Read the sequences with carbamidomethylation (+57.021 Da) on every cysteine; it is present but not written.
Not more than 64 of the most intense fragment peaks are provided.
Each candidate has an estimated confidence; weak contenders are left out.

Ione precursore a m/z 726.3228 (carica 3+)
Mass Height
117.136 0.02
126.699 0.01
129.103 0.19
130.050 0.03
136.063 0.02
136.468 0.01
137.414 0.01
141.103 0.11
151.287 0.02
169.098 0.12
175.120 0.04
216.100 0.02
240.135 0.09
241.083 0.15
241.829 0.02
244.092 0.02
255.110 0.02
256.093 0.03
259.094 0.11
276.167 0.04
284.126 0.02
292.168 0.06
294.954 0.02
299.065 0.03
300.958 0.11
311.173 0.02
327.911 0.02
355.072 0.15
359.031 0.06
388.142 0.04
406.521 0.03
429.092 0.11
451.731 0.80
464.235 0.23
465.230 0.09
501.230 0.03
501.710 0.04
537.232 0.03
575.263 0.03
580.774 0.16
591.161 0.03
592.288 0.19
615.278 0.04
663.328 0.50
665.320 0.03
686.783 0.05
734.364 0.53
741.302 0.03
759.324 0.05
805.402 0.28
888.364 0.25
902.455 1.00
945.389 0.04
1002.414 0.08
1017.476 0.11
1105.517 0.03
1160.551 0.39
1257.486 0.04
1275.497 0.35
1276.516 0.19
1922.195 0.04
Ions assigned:
m/z 130.050: b1
m/z 141.103: int. PA-CO
m/z 169.098: int. PA
m/z 175.120: y1
m/z 216.100: int. GAS
m/z 240.135: int. PAA
m/z 241.083: b2-H2O
m/z 244.092: int. EN
m/z 259.094: b2
m/z 276.167: y2
m/z 284.126: int. DPA
m/z 311.173: int. PAAA
m/z 388.142: b3
m/z 451.731: y9^2
m/z 464.235: y4
m/z 501.230: int. EENK
m/z 501.710: b9^2
m/z 537.232: b10^2
m/z 575.263: y5-NH3
m/z 592.288: y5
m/z 663.328: y6
m/z 686.783: b13^2
m/z 734.364: y7
m/z 741.302: b6-H2O
m/z 759.324: b6
m/z 805.402: y8
m/z 888.364: b7
m/z 902.455: y9
m/z 945.389: b8
m/z 1002.414: b9
m/z 1017.476: y10
m/z 1257.486: b12-H2O
m/z 1275.497: b12
Sequences that fit:
  [Acetyl]-SEENKEEGGASDPAAAQGMTR (firm, 99%)
Elemental formula: C85H137N27O38S; Calculated monoisotopic mass: 2175.9339 Da; Matched intensity: 74%; Bonds covered: 17 of 20; Protein match: Complexin-4 (CPLX4, Q7Z7G2); Position in protein: 22-42; Organism: Homo sapiens; Order taken from the database: N4-E6, G18-M19

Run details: The sample under study is from Homo sapiens. Fragmentation method: HCD.